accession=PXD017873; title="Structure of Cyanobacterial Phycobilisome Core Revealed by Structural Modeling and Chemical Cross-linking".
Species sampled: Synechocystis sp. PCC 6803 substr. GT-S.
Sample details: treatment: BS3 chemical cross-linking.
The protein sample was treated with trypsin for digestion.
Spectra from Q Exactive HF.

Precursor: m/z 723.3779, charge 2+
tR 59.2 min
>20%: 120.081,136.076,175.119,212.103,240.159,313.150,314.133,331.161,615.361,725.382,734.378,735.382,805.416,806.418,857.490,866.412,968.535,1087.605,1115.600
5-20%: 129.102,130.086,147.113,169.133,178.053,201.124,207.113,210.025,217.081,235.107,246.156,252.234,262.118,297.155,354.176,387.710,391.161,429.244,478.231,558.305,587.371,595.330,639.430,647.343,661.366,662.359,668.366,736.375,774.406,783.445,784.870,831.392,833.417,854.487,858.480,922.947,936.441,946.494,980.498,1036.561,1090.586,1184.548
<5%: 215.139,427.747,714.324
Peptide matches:
* RFPTLPAANFPNT (moderate, 70%)
Measured neutral mass: 1444.741 Da
Peak labels: immonium F 120.081, y2-NH3 217.081, y3-H2O 313.150, y3-NH3 314.133, y3 331.161, PAAN internal 354.176, b8++ 427.747, y4 478.231, b10++ 558.305, b5 615.361, b7 783.445, y8 831.392, b8 854.487, b9 968.535, a10 1087.605, b10 1115.600